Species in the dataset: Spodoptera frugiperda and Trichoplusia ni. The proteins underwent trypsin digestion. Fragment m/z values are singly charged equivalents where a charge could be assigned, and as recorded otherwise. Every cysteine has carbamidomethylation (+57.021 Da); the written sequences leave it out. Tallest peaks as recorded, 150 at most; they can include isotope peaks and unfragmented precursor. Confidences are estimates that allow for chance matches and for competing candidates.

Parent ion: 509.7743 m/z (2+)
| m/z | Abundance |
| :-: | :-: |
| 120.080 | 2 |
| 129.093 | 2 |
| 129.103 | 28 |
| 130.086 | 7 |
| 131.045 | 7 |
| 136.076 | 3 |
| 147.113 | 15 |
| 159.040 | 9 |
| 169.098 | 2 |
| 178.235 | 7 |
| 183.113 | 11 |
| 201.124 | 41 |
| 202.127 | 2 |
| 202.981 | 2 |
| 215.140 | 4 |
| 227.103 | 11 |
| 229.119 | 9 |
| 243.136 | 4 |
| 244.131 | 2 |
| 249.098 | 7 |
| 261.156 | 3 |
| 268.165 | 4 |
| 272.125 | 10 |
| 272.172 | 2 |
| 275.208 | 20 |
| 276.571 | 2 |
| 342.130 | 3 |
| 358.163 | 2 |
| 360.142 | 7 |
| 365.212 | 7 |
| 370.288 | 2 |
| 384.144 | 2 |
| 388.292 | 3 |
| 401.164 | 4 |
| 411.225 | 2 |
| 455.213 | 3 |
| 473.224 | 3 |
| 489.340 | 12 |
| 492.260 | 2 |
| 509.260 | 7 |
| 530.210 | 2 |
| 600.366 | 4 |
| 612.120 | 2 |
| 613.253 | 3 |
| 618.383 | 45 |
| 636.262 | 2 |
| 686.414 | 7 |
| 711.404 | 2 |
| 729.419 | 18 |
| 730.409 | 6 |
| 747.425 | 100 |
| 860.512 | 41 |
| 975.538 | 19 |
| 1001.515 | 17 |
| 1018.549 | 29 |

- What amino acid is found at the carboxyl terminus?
  That is lysine (K).

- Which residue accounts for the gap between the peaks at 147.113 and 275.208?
  The residue mass of lysine (K) is 128.095, which matches the gap of 128.095.

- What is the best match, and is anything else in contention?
  - [+43.0058]-DIEETIKK (fairly confident)

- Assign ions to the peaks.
  147.113 (y1) | 275.208 (y2) | 388.292 (y3) | 489.340 (y4) | 618.383 (y5) | 747.425 (y6) | 860.512 (y7) | 159.040 (b1) | 272.125 (b2) | 401.164 (b3) | 530.210 (b4) | 129.103 (y1-H2O) | 130.086 (y1-NH3) | 600.366 (y5-H2O) | 729.419 (y6-H2O) | 365.212 (y6-H2O^2) | 613.253 (b5-H2O) | 131.045 (a1) | 244.131 (a2) | 1018.549 (precursor) | 215.140 (TI internal) | 243.136 (IE internal) | 342.130 (EET-H2O internal) | 360.142 (EET internal) | 473.224 (IEET internal)

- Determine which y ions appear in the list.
  y1, y2, y3, y4, y5, y6 and y7.